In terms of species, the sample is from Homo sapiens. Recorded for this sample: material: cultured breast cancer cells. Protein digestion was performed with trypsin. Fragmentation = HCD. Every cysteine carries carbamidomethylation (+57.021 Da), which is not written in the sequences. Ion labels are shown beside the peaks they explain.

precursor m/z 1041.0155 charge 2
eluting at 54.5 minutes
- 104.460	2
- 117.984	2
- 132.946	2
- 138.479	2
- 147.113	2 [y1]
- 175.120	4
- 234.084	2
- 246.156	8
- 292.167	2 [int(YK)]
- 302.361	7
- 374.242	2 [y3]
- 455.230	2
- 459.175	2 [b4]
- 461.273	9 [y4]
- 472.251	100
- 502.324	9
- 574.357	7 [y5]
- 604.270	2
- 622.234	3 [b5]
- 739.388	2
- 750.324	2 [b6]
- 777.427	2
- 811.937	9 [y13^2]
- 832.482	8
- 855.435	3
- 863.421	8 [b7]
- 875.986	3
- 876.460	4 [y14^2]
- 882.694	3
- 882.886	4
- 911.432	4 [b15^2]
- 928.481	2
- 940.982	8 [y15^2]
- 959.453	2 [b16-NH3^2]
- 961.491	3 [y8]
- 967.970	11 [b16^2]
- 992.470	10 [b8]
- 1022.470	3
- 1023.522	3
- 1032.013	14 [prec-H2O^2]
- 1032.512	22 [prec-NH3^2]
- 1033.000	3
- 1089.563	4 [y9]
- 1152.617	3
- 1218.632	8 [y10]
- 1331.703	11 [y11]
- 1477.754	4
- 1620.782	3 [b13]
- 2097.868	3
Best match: AEEEYKLEKEEEISNLK
Posterior probability: 99%
PTMs: none | Formula: C90H145N21O35 | Precursor error: -2.3 ppm | Share of listed intensity explained: 45% | Protein: Rho-associated protein kinase 1 (ROCK1, Q13464) | Order not shown by the fragments: A1-E2